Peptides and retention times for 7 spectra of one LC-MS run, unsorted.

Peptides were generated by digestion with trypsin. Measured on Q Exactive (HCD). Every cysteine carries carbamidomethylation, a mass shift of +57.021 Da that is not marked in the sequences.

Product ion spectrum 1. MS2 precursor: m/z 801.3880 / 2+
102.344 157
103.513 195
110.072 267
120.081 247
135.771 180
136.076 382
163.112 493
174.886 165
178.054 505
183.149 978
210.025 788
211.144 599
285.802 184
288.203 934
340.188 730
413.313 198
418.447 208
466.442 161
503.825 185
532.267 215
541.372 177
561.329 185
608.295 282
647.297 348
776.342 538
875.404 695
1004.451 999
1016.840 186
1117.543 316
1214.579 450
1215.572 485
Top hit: (pyro)-QYIPLEVEDEDLR
Estimated probability: 99%
Interpreted peaks: 136.08 -> Y immonium | 288.20 -> y2 | 340.19 -> int PLE | 532.27 -> y4 | 647.30 -> y5 | 776.34 -> y6 | 875.40 -> y7 | 1004.45 -> y8 | 1117.54 -> y9 | 1214.58 -> y10 | 1215.57 -> y10 isotope
Recorded at 59.5 min

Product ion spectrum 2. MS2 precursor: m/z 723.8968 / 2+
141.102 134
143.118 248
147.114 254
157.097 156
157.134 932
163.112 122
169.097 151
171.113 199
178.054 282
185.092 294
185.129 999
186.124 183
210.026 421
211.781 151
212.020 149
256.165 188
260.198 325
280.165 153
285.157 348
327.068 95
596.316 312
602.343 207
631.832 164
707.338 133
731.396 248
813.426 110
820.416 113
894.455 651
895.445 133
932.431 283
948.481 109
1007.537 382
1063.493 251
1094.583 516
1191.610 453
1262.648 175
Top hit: AIAPSIYENLDIK
Estimated probability: 99%
Interpreted peaks: 141.10 -> int AP-CO | 147.11 -> y1 | 157.10 -> int PS-CO | 157.13 -> a2 | 169.10 -> int AP | 185.09 -> int PS | 185.13 -> b2 | 256.17 -> b3 | 260.20 -> y2 | 596.32 -> y10++ | 602.34 -> y5 | 631.83 -> y11++ | 731.40 -> y6 | 894.46 -> y7 | 1007.54 -> y8 | 1094.58 -> y9 | 1191.61 -> y10 | 1262.65 -> y11
Recorded at 50.7 min

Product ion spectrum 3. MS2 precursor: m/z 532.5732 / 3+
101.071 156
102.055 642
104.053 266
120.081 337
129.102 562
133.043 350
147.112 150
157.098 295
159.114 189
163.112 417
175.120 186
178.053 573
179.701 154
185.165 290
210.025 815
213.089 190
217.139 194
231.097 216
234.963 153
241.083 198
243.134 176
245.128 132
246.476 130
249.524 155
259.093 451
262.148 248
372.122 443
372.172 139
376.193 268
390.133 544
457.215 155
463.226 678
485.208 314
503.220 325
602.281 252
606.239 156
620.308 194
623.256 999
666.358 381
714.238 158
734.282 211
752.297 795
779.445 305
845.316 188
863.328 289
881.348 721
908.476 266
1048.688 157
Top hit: EEMLVIEECSNSR
Estimated probability: 99%
Interpreted peaks: 102.06 -> a1 | 104.05 -> M immonium | 133.04 -> C(cam) immonium | 175.12 -> y1 | 231.10 -> a2 | 241.08 -> b2-H2O | 243.13 -> int IE | 245.13 -> y2-NH3 | 259.09 -> b2 | 262.15 -> y2 | 372.12 -> b3-H2O | 376.19 -> y3 | 390.13 -> b3 | 463.23 -> y4 | 485.21 -> b4-H2O | 503.22 -> b4 | 602.28 -> b5 | 606.24 -> y5-NH3 | 623.26 -> y5 | 734.28 -> y6-H2O | 752.30 -> y6 | 863.33 -> y7-H2O | 881.35 -> y7
Recorded at 44.2 min

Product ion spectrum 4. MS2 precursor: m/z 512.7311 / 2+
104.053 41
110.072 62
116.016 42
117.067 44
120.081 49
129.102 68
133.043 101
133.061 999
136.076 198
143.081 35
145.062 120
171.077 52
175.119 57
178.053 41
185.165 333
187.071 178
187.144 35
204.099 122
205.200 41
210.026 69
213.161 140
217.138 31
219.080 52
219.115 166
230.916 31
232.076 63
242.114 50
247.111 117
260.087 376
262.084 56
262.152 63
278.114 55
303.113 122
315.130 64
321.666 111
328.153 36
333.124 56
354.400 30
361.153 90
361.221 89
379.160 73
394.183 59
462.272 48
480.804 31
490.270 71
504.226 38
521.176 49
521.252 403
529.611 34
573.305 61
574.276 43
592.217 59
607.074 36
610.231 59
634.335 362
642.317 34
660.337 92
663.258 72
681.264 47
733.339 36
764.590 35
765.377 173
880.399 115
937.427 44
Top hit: SGDMLCVSR
Estimated probability: 99%
Interpreted peaks: 104.05 -> M immonium | 117.07 -> a2 | 133.04 -> C(cam) immonium | 145.06 -> b2 | 175.12 -> y1 | 260.09 -> b3 | 262.15 -> y2 | 361.22 -> y3 | 521.25 -> y4 | 634.34 -> y5 | 765.38 -> y6 | 880.40 -> y7 | 937.43 -> y8
Recorded at 36.5 min

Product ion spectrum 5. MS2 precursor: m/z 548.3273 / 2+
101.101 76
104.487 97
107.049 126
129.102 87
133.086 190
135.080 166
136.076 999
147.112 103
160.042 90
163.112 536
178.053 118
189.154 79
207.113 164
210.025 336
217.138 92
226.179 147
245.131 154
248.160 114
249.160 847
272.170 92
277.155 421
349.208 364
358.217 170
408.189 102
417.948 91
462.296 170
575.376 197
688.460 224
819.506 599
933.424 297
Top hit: LYMLLITTK
Estimated probability: 99%
Interpreted peaks: 129.10 -> y1-H2O | 136.08 -> Y immonium | 147.11 -> y1 | 217.14 -> int ML-CO | 245.13 -> int ML | 248.16 -> y2 | 249.16 -> a2 | 277.16 -> b2 | 349.21 -> y3 | 358.22 -> int MLL | 462.30 -> y4 | 575.38 -> y5 | 688.46 -> y6 | 819.51 -> y7
Recorded at 54.8 min

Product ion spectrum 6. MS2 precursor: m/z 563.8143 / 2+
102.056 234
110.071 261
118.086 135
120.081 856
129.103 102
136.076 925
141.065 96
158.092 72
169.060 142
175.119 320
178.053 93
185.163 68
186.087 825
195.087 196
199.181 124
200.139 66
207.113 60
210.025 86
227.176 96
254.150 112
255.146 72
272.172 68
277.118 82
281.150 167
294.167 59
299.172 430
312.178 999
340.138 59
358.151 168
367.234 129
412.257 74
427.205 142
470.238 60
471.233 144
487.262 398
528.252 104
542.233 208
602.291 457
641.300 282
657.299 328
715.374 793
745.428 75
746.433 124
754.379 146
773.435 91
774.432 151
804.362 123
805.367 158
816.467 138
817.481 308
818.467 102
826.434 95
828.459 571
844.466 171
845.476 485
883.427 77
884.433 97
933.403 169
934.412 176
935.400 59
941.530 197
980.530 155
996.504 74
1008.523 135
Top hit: ANLLLDQSPR
Estimated probability: 99%
Interpreted peaks: 158.09 -> a2 | 169.06 -> b2-NH3 | 175.12 -> y1 | 186.09 -> b2 | 255.15 -> y2-NH3 | 272.17 -> y2 | 299.17 -> b3 | 412.26 -> b4 | 470.24 -> y4-NH3 | 487.26 -> y4 | 602.29 -> y5 | 715.37 -> y6 | 828.46 -> y7
Recorded at 41.5 min

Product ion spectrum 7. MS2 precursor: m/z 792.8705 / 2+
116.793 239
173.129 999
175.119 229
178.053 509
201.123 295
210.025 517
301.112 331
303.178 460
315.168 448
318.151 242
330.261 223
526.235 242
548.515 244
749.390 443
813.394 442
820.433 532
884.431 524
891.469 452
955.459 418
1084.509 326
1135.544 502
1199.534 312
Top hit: SINADEAATM(ox)GAVYR
Estimated probability: 99%
Interpreted peaks: 173.13 -> a2 | 175.12 -> y1 | 201.12 -> b2 | 301.11 -> int NAD | 315.17 -> b3 | 749.39 -> y7-CH4SO | 813.39 -> y7 | 820.43 -> y8-CH4SO | 884.43 -> y8 | 891.47 -> y9-CH4SO | 955.46 -> y9 | 1084.51 -> y10 | 1135.54 -> y11-CH4SO | 1199.53 -> y11
Recorded at 37.3 min